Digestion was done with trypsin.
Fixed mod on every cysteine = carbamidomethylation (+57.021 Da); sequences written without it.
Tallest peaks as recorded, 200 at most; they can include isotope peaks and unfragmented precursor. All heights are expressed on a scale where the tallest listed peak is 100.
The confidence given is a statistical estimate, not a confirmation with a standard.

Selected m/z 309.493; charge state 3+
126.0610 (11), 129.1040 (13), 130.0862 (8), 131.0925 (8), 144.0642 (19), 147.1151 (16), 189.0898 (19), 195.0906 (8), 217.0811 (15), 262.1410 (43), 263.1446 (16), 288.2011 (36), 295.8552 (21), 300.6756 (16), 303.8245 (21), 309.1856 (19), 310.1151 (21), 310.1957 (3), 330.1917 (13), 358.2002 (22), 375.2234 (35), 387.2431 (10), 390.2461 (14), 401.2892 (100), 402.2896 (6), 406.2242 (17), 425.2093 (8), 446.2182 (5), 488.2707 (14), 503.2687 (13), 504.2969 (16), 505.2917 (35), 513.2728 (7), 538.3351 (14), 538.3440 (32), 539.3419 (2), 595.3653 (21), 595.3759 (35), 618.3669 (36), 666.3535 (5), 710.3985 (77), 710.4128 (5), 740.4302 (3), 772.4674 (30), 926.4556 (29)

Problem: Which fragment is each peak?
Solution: y2 +IR at 288.2011, y3 +L at 401.2892, y4 +H at 538.3440, y5 +G at 595.3653, y6 +D at 710.3985, y7^2 +T at 406.2242, b2 +DT at 217.0811, a2 at 189.0898, p at 926.4556, DGH internal at 310.1151, y3 M+1 at 402.2896, y4 M+1 at 539.3419

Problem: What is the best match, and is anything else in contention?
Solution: DTDGHLIR (very strong, 99%)

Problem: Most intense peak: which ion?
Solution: The signal at m/z 401.2892 corresponds to y3, namely the last 3 residues (LIR), charge 1+.

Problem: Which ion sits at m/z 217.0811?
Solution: The peak at m/z 217.0811 is assigned to b2, which represents the first 2 residues (DT), charge 1+.

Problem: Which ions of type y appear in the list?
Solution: y2, y3, y4, y5, y6 and y7.